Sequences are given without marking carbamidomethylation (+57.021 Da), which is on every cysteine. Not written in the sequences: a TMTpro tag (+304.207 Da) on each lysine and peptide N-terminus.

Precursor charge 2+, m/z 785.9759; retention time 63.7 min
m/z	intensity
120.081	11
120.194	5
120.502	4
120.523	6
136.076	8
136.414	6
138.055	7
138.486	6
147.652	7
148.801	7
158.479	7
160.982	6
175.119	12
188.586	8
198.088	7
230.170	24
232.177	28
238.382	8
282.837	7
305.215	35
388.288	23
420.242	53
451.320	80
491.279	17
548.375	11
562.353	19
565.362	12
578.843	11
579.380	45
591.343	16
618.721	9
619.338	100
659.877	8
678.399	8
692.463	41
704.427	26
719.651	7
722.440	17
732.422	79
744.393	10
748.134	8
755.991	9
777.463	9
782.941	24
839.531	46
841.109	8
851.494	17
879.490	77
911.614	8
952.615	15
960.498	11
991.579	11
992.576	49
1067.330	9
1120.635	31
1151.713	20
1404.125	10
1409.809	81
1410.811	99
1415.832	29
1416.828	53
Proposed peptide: DAQLFIQK - very high, 99%
Elemental formula: C60[13C]14H121N13[15N]4O19
Share of listed intensity explained: 55%
Cleavages seen: 7 of 7
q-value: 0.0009
Measured neutral mass: 1569.937 Da
Residues the ladder does not order: none
Matched peaks: imm. F at 120.081 | intact tag at 305.215 | b1 at 420.242 | y1 at 451.320 | b2 at 491.279 | y2-NH3 at 562.353 | y2 at 579.380 | a3 at 591.343 | b3 at 619.338 | y3 at 692.463 | a4 at 704.427 | b4 at 732.422 | prec-NH3++ at 777.463 | y4 at 839.531 | a5 at 851.494 | b5 at 879.490 | y5 at 952.615 | b6 at 992.576 | b7 at 1120.635 | y7 at 1151.713

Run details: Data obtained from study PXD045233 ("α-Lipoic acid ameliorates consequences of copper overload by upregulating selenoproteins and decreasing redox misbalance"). The sample material stems from Mus musculus. The sample: strain: 3T3-L1; material: preadipocytes; method: TMTpro labelling, no fractionation. The peptides result from digestion with trypsin. Dissociation method: HCD.